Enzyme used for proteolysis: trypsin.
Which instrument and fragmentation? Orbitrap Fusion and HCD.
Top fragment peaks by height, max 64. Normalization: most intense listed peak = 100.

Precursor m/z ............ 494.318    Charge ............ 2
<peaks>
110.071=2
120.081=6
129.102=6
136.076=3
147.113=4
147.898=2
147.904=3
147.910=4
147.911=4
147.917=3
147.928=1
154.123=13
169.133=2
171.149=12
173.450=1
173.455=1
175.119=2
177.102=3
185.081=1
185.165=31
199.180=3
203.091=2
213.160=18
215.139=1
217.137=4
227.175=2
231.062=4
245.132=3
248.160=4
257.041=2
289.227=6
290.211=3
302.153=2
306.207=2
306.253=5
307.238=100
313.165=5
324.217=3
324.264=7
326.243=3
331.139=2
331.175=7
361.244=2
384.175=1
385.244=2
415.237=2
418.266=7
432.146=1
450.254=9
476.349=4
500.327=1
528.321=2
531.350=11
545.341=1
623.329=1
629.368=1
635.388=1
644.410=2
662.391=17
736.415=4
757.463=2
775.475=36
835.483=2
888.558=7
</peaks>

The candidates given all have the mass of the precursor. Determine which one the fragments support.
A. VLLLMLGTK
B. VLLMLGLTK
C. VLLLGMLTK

B. b and y ion matches: 8 for A, 10 for B and 8 for C.

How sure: almost certain
Fragment matches:
129.102: y1-H2O
147.113: y1
185.165: a2
213.160: b2
248.160: y2
302.153: internal MLG
326.243: b3
361.244: y3
385.244: internal LGLT
415.237: internal LMLG
418.266: y4
531.350: y5
662.391: y6
757.463: y7-H2O
775.475: y7
888.558: y8